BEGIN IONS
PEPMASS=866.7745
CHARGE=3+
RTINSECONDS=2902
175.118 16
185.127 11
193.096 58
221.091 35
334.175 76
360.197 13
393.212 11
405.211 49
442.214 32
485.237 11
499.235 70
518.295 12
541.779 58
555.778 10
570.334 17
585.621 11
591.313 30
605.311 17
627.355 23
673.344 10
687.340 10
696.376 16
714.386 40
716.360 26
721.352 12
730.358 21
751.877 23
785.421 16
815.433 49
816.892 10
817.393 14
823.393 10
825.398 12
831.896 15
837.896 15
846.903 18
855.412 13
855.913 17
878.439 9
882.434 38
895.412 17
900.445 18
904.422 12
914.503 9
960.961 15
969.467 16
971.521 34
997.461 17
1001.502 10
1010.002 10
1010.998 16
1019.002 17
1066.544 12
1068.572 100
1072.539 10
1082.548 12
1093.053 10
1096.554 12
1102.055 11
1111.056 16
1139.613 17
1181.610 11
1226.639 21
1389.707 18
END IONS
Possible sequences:
  GYIAIVLDNIVYSAPGVTSGPIAGGR plus a calcium ion in place of two protons (+37.947 Da), site not determined (prob. 90%)
Measured neutral mass: 2597.302 Da
Assigned peaks: y1 (175.118) | int(IA) (185.127) | a2 (193.096) | b2 (221.091) | b3 (334.175) | y4 (360.197) | b4 (405.211) | b5 (518.295) | y6 (570.334) | y14-NH3++ (605.311) | y7 (627.355) | y8-H2O (696.376) | y8 (714.386) | y9 (815.433) | y10 (914.503) | a9 (969.467) | y11 (971.521) | b9 (997.461) | y12 (1068.572) | y13 (1139.613) | y14 (1226.639) | y15 (1389.707)

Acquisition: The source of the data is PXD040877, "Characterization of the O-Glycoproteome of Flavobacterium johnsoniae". The sample was sourced from Flavobacterium johnsoniae UW101. Sample details: strain: UW101; material: soluble fraction; extract: SDS-PAGE gel bands, trypsin digest. For digestion, trypsin was used. The mass spectrometer used for acquisition was Orbitrap Fusion Lumos.